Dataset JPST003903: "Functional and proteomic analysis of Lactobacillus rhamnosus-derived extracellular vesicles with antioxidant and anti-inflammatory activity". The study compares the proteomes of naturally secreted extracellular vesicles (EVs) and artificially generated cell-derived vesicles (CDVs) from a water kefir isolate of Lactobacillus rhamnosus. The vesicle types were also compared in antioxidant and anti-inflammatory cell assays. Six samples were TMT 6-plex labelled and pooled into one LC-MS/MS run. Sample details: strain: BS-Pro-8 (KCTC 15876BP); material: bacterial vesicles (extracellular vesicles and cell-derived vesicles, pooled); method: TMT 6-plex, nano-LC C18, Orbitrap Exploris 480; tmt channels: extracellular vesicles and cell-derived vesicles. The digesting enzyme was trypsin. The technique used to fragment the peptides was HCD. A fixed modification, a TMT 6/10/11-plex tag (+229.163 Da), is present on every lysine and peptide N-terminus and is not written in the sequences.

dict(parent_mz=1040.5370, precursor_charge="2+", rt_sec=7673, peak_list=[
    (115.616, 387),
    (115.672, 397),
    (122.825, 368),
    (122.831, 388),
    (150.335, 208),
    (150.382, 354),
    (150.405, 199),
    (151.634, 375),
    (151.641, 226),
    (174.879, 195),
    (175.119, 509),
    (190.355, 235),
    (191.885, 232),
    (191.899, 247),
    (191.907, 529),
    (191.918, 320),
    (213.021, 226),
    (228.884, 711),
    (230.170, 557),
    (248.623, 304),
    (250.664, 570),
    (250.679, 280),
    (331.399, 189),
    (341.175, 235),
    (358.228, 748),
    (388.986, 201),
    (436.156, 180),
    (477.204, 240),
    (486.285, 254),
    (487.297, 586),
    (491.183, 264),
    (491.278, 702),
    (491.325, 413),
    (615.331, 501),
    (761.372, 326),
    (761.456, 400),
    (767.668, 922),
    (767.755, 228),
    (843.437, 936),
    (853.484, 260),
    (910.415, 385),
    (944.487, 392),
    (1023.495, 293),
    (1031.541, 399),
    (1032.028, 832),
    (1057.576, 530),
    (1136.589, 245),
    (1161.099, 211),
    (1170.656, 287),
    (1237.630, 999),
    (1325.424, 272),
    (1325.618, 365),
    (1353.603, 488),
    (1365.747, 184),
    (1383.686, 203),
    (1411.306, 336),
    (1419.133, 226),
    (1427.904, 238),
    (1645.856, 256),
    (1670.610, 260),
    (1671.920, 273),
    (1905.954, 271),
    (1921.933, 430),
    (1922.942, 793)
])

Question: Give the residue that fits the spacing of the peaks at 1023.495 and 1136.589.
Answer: Gap of 113.094 observed, consistent with residue mass 113.084 for leucine or isoleucine (L/I).

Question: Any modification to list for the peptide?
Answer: No, none.

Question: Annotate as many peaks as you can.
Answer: {"175.119": "y(1)", "910.415": "y(8)", "1023.495": "y(9)", "1136.589": "y(10)", "1237.630": "y(11)", "358.228": "b(1)", "486.285": "b(2)", "615.331": "b(3)", "843.437": "b(5)", "944.487": "b(6)", "1057.576": "b(7)", "1170.656": "b(8)", "1905.954": "b(15)", "1031.541": "precursor-H2O++", "1032.028": "precursor-NH3++", "230.170": "intact tag"}

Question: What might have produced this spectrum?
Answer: QQELDTIIGGYGSQWR
Match probability: 0.99

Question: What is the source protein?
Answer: Cell division protein FtsX (HWN39_03655, A0A7Y7UIN6), residues 96 to 111; the same sequence is also encoded elsewhere (other genes: 1).

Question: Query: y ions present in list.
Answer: y1, y8, y9, y10 and y11.

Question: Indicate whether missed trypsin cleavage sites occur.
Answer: Zero missed sites.